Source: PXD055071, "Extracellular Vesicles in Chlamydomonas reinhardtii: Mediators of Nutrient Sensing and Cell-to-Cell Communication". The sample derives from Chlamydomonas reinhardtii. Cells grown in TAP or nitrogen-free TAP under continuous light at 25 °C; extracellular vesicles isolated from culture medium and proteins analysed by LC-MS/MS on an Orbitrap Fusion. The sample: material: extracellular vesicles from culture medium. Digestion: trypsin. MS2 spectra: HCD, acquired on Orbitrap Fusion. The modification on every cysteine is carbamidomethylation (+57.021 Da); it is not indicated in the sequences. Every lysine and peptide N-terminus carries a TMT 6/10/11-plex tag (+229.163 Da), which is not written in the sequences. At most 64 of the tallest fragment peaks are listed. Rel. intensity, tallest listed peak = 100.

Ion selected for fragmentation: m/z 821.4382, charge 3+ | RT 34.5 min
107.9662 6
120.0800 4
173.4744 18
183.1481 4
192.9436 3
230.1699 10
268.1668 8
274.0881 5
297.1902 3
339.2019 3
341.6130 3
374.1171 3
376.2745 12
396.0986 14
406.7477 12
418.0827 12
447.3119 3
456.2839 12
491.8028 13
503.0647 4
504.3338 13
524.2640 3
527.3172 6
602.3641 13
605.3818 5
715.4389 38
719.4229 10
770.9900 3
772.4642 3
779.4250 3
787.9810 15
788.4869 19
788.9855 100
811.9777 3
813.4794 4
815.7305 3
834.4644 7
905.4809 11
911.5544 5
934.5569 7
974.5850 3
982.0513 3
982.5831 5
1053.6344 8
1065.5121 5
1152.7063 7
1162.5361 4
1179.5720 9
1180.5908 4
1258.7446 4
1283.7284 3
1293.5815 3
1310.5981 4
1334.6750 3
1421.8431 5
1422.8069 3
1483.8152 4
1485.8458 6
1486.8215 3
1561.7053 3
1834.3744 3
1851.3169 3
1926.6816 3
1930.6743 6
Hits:
1. MALGLPVAAVMNCADNTGAK: 99%
PTMs: only the fixed ones | Molecular formula: C99[13C]8H182N26[15N]2O31S3 | Error: +1.2 ppm | Intensity explained: 37% | From protein: Uncharacterized protein (CHLRE_04g211800v5, A8J9W0) | Location: 16-35 | Taxon: Chlamydomonas reinhardtii | Observed mass: 2461.293 Da | Residues whose order the peaks leave open: M1-G4, P6-V7
Fragment annotation: 230.1699: tag ion | 268.1668: internal GLP | 339.2019: internal PVAA | 376.2745: y1 | 447.3119: y2 | 504.3338: y3 | 524.2640: y8-H2O++ | 527.3172: b3-H2O | 602.3641: b4 | 605.3818: y4 | 715.4389: b5 | 719.4229: y5 | 834.4644: y6 | 905.4809: y7 | 911.5544: b7 | 982.5831: b8 | 1053.6344: b9 | 1065.5121: y8 | 1152.7063: b10 | 1162.5361: y9-NH3 | 1179.5720: y9 | 1283.7284: b11 | 1293.5815: y10-NH3 | 1310.5981: y10